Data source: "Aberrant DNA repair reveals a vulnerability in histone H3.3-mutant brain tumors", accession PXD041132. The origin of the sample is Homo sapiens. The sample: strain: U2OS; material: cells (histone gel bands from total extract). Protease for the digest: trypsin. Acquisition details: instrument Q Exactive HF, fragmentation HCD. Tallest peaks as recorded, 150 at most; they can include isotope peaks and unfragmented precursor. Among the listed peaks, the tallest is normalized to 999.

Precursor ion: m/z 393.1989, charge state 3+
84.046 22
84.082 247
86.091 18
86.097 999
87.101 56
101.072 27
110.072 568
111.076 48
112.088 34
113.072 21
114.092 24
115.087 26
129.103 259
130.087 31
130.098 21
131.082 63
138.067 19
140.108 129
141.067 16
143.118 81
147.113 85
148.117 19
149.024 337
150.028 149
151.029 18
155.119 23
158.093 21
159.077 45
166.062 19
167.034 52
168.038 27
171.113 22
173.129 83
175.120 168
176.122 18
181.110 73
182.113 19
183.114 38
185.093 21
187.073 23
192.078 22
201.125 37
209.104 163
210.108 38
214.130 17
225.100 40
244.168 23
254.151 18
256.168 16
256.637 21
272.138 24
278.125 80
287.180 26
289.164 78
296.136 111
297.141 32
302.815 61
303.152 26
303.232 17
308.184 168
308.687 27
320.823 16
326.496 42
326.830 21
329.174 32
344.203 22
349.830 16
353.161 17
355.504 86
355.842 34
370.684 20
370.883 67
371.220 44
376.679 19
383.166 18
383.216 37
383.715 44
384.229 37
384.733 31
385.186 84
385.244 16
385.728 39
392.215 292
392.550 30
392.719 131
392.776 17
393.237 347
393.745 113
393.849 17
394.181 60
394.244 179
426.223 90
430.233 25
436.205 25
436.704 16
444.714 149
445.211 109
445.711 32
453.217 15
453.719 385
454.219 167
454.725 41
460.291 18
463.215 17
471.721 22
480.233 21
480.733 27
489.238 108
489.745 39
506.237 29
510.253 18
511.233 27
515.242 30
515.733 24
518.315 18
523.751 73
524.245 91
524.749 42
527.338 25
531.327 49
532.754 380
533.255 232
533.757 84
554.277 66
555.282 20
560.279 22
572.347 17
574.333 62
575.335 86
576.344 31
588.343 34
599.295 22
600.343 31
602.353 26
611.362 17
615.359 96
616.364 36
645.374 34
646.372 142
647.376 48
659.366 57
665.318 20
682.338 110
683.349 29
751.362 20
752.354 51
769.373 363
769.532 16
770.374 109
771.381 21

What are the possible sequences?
{"ISAHSQQHNR": "99%"}

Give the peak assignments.
m/z 84.046: Q-NH3 immonium
m/z 86.097: L/I immonium
m/z 87.101: L/I immonium iso1
m/z 101.072: Q immonium
m/z 110.072: H immonium
m/z 111.076: H immonium iso1
m/z 112.088: R-NH3 immonium
m/z 131.082: internal SA-CO
m/z 141.067: internal SA-H2O
m/z 158.093: y1-NH3
m/z 159.077: internal SA
m/z 173.129: a2
m/z 175.120: y1
m/z 176.122: y1 iso1
m/z 181.110: internal AH-CO
m/z 182.113: internal AH-CO iso1
m/z 183.114: b2-H2O
m/z 201.125: b2
m/z 209.104: internal AH
m/z 210.108: internal AH iso1
m/z 225.100: internal HS
m/z 244.168: a3
m/z 254.151: b3-H2O
m/z 272.138: y2-NH3
m/z 278.125: internal SAH-H2O
m/z 289.164: y2
m/z 296.136: internal SAH
m/z 297.141: internal SAH iso1
m/z 302.815: y7(3+)
m/z 303.152: y7(3+) iso1
m/z 326.496: y8(3+)
m/z 326.830: y8(3+) iso1
m/z 353.161: internal HSQ
m/z 355.504: y9(3+)
m/z 355.842: y9(3+) iso1
m/z 376.679: y6-NH3(2+)
m/z 383.166: internal SAHS
m/z 385.186: y6(2+)
m/z 426.223: y3
m/z 436.205: b8-H2O(2+)
m/z 436.704: b8-H2O(2+) iso1
m/z 444.714: y7-H2O(2+)
m/z 453.719: y7(2+)
m/z 454.219: y7(2+) iso1
m/z 454.725: y7(2+) iso2
m/z 480.233: y8-H2O(2+)
m/z 480.733: y8-NH3(2+)
m/z 489.238: y8(2+)
m/z 523.751: y9-H2O(2+)
m/z 524.245: y9-NH3(2+)
m/z 524.749: y9-NH3(2+) iso1
m/z 532.754: y9(2+)
m/z 533.255: y9(2+) iso1
m/z 533.757: y9(2+) iso2
m/z 554.277: y4
m/z 555.282: y4 iso1
m/z 665.318: y5-NH3
m/z 682.338: y5
m/z 751.362: y6-H2O
m/z 752.354: y6-NH3
m/z 769.373: y6
m/z 770.374: y6 iso1
m/z 771.381: y6 iso2